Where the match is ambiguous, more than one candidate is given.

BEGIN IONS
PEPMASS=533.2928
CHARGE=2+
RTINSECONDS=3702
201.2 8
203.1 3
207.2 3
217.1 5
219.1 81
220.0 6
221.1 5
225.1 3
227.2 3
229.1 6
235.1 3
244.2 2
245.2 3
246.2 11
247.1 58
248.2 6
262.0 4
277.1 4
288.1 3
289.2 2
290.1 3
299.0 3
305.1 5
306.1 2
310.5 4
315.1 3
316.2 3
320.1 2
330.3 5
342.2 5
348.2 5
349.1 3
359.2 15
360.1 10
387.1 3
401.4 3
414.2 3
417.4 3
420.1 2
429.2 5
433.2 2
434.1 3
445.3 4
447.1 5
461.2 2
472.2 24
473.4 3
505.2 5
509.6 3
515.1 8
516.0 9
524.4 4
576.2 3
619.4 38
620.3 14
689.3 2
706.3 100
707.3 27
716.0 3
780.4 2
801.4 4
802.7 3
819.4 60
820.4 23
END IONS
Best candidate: DMLSFLLAR
Probability: 90%
Also possible: DMLSFLIAR 5%
Mass alone cannot separate the I and L versions.
Chemical formula: C48H80N12O13S
Neutral mass: 1064.571 Da
Stretches of unproven order: D1-M2, A8-R9
Peak identities (top candidate): [(706.3, "y6"), (219.1, "a2"), (819.4, "y7"), (247.1, "b2"), (619.4, "y5"), (472.2, "y4"), (359.2, "y3"), (620.3, "y5 isotope"), (246.2, "y2"), (360.1, "b3"), (429.2, "b4-H2O"), (447.1, "b4"), (576.2, "b5-H2O"), (473.4, "y4 isotope")]

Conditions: The sample was sourced from Bacillus subtilis subsp. subtilis NCIB 3610 = ATCC 6051 = DSM 10. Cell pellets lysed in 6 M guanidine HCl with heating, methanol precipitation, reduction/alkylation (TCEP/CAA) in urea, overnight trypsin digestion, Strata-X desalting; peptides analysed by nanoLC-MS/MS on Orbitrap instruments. Experimental condition: strain: NCIB 3610; material: pellicle biofilm cells; time: 32 h. The sample was digested using trypsin. The method of fragmentation was HCD. Fragments were measured at unit resolution, so match them within 0.5 m/z.